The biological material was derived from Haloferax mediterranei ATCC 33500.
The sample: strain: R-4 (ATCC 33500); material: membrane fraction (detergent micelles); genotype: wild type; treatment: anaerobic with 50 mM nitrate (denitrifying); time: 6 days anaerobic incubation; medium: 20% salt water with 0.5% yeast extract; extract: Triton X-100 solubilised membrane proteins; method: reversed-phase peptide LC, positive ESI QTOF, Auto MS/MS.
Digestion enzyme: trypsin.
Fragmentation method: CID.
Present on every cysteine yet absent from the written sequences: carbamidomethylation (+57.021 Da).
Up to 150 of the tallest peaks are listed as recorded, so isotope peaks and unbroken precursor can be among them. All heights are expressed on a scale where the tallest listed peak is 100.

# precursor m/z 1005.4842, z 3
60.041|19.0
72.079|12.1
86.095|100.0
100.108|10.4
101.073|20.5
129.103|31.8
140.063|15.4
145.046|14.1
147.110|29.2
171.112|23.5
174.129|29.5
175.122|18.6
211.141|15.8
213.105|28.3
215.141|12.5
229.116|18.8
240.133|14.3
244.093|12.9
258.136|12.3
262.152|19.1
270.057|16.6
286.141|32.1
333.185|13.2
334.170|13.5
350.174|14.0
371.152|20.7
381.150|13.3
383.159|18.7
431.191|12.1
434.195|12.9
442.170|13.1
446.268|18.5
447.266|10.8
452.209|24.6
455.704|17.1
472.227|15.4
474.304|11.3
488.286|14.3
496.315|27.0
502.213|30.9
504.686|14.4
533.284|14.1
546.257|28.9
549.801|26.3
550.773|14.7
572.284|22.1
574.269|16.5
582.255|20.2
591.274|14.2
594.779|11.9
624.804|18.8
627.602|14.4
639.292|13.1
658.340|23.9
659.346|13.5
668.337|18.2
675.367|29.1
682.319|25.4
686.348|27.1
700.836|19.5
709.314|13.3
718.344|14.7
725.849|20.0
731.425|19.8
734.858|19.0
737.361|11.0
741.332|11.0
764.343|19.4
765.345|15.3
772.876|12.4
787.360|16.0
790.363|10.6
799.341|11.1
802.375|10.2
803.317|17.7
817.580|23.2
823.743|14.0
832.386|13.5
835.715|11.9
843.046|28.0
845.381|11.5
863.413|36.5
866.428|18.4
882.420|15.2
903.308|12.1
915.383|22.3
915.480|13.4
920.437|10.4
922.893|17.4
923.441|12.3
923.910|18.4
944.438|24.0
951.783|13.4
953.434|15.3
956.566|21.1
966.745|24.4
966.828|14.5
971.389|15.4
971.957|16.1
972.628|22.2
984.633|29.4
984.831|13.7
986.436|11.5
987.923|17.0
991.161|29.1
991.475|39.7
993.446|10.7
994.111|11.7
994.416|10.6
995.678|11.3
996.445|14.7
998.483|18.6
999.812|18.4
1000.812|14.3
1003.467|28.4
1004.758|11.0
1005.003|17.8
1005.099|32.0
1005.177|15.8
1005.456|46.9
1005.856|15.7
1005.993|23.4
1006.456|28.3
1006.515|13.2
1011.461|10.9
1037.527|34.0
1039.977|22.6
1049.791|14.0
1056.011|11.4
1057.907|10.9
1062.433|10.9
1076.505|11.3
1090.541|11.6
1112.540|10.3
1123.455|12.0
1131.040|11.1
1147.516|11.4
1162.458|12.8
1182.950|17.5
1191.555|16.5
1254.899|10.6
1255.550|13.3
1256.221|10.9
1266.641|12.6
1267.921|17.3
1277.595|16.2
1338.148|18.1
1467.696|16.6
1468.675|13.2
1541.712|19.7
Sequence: DLKDEYVENGLSAIDDSLSQFVEKEK(+43.01) (speculative); or DLKDEYVENGLSAIDDSLSQFVEK(+43.01)EK (speculative)
Positional isomers that this scan does not fully resolve.
Measured neutral mass: 3013.431 Da
Ion assignments (best match): y5 at 675.37, y8 +SQF at 1037.53, y12 at 1467.70, y19^2+ at 1076.51, b2 +DL at 229.12, b6 at 764.34, b7 +V at 863.41, b10^2+ +ENG at 582.26, b12^2+ +LS at 682.32, y5-17 at 658.34, y11-17^2+ at 668.34, y12-17^2+ at 725.85, y18-17^2+ at 1003.47, b13-17^2+ at 709.31, b17-18^2+ at 923.91, precursor-17^3+ at 999.81, imm(V) at 72.08, imm(L/I) at 86.10, y5-17 M+1 at 659.35, b6 M+1 at 765.35